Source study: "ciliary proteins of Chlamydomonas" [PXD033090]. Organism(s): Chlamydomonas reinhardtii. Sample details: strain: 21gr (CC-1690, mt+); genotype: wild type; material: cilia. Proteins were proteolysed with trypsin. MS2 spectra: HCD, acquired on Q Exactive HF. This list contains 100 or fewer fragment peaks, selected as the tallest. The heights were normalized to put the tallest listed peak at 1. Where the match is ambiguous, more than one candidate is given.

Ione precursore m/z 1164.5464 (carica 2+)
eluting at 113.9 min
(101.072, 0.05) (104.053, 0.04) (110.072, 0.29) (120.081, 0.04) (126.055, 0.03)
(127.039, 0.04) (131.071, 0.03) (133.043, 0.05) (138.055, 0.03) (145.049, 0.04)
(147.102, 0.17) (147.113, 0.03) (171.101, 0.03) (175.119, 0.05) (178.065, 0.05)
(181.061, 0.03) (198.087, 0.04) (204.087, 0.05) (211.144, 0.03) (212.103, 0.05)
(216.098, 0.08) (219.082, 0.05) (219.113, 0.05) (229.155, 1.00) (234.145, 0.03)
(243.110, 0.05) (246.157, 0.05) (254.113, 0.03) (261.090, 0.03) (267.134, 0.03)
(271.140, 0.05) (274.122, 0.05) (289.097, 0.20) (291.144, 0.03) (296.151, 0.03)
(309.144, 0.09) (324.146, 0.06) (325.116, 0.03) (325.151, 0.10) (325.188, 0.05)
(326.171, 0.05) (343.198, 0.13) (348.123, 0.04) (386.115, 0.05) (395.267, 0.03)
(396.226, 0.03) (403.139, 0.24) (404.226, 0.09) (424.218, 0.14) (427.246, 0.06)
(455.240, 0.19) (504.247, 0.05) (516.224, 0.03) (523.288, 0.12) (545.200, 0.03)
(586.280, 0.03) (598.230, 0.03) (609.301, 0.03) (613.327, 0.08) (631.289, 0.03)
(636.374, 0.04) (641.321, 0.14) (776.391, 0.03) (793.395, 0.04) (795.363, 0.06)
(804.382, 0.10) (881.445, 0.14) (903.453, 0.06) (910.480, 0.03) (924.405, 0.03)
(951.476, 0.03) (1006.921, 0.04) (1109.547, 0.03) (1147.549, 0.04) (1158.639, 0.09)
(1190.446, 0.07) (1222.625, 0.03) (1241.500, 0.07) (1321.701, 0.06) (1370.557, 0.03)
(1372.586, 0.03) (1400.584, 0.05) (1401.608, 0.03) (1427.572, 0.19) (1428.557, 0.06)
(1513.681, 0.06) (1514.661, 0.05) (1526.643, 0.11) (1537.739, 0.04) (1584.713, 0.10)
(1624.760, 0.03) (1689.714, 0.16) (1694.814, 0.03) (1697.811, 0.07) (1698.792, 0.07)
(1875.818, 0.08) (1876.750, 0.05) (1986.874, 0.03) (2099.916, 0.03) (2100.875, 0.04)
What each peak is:
y2 229.155
y3 343.198
y5 631.289
y15 1694.814
b3 216.098
b12 1190.446
b14 1400.584
b15 1513.681
b16 1584.713
b17 1697.811
b20 2099.916
y2-H2O 211.144
y3-H2O 325.188
y3-NH3 326.171
b3-H2O 198.087
b6-H2O 545.200
a2 101.072
int(SME) 348.123
int(PLLA) 395.267
int(C(cam)QN) 403.139
int(IC(cam)QN) 516.224
immonium M 104.053
immonium H 110.072
immonium C(cam) 133.043
Proposed sequence: GASMESASATC(cam)HPLLAIC(cam)QNPL (prob. 90%)
Calculated mass: 2327.0708 Da; Matched intensity: 37%; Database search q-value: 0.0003; Organism: Chlamydomonas reinhardtii; Termini: one end was not made by the enzyme; Residues whose order the peaks leave open: G1-S3, M4-A7, S8-H12, P13-L14, C18-Q19, P21-L22